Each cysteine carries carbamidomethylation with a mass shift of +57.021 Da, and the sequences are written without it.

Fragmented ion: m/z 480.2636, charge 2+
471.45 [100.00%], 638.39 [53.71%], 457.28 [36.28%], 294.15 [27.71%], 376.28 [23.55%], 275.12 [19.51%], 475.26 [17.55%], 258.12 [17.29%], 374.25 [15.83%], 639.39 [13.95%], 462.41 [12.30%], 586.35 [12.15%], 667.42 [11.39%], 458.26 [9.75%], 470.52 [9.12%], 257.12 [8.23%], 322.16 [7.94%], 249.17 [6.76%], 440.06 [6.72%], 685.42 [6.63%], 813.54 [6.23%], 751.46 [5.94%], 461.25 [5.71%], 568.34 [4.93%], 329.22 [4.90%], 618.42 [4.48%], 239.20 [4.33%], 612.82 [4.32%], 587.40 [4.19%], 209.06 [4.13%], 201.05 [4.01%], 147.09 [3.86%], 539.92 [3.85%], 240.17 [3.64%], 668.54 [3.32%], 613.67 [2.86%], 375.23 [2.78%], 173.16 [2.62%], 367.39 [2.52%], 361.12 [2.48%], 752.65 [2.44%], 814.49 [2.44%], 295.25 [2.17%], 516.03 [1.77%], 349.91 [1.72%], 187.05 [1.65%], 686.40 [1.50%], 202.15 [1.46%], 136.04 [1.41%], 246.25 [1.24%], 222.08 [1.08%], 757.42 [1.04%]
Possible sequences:
#1 (pyro)-QPIYTVQK | confident
Share of listed intensity explained: 80%
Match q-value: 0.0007
Peak annotations: 147.09 -> y(1)+, 209.06 -> b(2)+, 257.12 -> y(2)-H2O+, 258.12 -> y(2)-NH3+, 275.12 -> y(2)+, 294.15 -> a(3)+, 322.16 -> b(3)+, 374.25 -> y(3)+, 375.23 -> y(3)+ 13C, 376.28 -> y(6)++, 457.28 -> a(4)+ or y(4)-H2O+, 471.45 -> prec-H2O++, 475.26 -> y(4)+, 568.34 -> b(5)-H2O+, 586.35 -> b(5)+, 587.40 -> b(5)+ 13C, 638.39 -> y(5)+, 639.39 -> y(5)+ 13C, 667.42 -> b(6)-H2O+, 668.54 -> b(6)-H2O+ 13C, 685.42 -> b(6)+, 686.40 -> b(6)+ 13C, 751.46 -> y(6)+, 752.65 -> y(6)+ 13C, 813.54 -> b(7)+, 814.49 -> b(7)+ 13C

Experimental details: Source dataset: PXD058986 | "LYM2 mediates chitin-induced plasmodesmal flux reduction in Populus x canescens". Sample source (organism): Populus tremula x Populus alba. Conditions of this sample: strain: INRA 717-1B4; material: leaf; extract: chitin bead affinity pull-down, SDS-PAGE gel slice in-gel tryptic digest. Proteolytic enzyme: trypsin. Instrument | LTQ Orbitrap Velos. Fragments were measured at unit resolution, so match them within 0.5 m/z.